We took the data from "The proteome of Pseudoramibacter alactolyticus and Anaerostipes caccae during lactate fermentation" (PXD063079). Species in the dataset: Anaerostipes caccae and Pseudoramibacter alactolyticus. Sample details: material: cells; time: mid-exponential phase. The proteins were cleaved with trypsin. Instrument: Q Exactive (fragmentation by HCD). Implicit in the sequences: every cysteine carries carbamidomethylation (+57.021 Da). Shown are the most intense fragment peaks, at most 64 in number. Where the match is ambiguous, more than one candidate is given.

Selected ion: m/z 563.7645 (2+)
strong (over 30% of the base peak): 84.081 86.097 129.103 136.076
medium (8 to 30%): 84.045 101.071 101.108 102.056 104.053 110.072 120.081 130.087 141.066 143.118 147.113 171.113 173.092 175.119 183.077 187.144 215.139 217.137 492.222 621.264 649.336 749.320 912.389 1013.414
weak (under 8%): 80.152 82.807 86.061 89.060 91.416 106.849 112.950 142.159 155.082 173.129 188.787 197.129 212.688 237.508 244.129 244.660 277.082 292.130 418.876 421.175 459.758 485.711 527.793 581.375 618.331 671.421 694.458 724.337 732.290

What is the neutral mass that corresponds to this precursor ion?
1125.514 Da; that is (m/z − 1.00728) times 2.

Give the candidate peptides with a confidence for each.
LTYQEAMDR - 99%

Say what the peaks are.
175.119 y1, 492.222 y4, 621.264 y5, 749.320 y6, 912.389 y7, 215.139 b2, 732.290 y6-NH3, 197.129 b2-H2O, 187.144 a2, 292.130 int YQ, 84.045 immonium E-H2O, 86.097 immonium L/I, 101.071 immonium Q, 102.056 immonium E, 104.053 immonium M, 136.076 immonium Y